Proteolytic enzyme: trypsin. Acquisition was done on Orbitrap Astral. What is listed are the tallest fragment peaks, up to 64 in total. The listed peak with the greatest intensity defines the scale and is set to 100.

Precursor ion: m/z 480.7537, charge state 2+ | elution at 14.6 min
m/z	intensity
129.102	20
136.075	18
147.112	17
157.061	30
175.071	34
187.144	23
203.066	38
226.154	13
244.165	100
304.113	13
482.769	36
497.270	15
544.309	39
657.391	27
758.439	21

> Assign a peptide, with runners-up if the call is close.
SDTLNSVPK
Match confidence: 99%

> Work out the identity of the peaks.
y1 (147.112), y2 (244.165), y5 (544.309), y6 (657.391), y7 (758.439), b2 (203.066), b3 (304.113), y1-H2O (129.102), y2-H2O (226.154), a2 (175.071)

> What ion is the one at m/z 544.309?
It is y5 at m/z 544.309: the last 5 residues (NSVPK), charge 1+.

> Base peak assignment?
m/z 244.165 corresponds to y2, i.e. the last 2 residues (PK), charge 1+.

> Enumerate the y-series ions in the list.
y1, y2, y5, y6 and y7.

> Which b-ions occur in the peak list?
b2 and b3.